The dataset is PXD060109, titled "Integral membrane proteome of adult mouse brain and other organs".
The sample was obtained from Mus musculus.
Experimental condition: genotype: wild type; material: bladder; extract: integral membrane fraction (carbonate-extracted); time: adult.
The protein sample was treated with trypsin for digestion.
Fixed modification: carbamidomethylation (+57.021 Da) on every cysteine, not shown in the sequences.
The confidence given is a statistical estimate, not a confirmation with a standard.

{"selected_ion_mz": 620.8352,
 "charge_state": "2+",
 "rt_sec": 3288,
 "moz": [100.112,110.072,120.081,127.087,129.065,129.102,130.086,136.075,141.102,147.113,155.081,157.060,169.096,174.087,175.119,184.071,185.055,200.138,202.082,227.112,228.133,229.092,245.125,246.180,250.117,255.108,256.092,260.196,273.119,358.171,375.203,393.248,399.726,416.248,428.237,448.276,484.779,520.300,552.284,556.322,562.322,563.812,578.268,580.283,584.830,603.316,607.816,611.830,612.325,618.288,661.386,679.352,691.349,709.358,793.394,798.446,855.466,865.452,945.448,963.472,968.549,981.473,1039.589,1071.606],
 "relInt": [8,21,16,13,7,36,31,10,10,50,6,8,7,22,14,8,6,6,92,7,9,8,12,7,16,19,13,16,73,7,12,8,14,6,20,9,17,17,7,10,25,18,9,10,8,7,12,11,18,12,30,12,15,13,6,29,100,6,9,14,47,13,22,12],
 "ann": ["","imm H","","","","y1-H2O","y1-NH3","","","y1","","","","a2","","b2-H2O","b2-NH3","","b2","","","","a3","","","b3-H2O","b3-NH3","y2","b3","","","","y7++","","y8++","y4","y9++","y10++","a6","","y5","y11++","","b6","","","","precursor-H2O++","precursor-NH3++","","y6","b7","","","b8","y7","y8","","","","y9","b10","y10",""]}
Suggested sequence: NSALGHVNSTIK
Posterior probability: 0.99
Calculated mass: 1239.6571 Da | Intensity explained: 73% | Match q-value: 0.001 | From protein: Reticulon-4 (Rtn4, Q99P72) | Organism: Mus musculus | Observed mass: 1239.656 Da | Order taken from the database: S9-T10